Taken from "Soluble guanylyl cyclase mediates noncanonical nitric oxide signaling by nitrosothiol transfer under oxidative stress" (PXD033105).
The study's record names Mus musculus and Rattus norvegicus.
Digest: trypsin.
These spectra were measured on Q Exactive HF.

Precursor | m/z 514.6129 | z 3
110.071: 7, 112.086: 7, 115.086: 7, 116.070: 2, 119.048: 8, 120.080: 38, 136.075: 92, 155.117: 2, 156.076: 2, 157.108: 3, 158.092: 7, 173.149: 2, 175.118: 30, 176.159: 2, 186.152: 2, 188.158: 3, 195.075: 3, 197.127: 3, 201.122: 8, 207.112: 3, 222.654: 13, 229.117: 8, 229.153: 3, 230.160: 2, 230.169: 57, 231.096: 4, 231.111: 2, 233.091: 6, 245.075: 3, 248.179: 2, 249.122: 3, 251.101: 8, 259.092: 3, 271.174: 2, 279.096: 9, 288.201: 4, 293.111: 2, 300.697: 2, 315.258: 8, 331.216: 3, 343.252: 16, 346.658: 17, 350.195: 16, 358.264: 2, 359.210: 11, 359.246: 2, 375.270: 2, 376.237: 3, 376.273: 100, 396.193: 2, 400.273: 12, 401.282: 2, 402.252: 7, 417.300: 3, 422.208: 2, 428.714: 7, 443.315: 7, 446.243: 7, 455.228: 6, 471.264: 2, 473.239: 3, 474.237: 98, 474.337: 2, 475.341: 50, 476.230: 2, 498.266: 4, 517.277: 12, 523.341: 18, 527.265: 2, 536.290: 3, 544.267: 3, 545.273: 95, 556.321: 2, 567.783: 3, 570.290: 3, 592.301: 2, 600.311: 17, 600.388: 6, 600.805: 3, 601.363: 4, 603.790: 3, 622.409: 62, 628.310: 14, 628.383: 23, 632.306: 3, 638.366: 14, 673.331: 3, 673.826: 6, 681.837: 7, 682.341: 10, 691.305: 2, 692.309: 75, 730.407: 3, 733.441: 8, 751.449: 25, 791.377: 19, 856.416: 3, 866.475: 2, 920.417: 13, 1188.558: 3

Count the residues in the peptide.
9 amino acid residues.

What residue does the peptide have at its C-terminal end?
The residue is lysine (K).

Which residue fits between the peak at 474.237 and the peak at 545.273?
A gap of 71.036 fits alanine (A), residue mass 71.037.

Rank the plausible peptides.
(+229.16)-EDAM(+15.99)VEFVK(+229.16), 99%

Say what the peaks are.
imm(F) = 120.080 | int VE-CO = 201.122 | int VE = 229.117 | whole tag = 230.169 | a1 = 331.216 | y1-H2O = 358.264 | b1 = 359.210 | y1-NH3 = 359.246 | y1 = 376.273 | a2 = 446.243 | b2 = 474.237 | y2 = 475.341 | a3 = 517.277 | b3-H2O = 527.265 | b3 = 545.273 | y3 = 622.409 | b4-CH4SO = 628.310 | b4 = 692.309 | y4-H2O = 733.441 | y4 = 751.449 | b5 = 791.377 | b6-CH4SO = 856.416 | b6 = 920.417

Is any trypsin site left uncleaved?
Zero.

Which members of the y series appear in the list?
y1, y2, y3 and y4.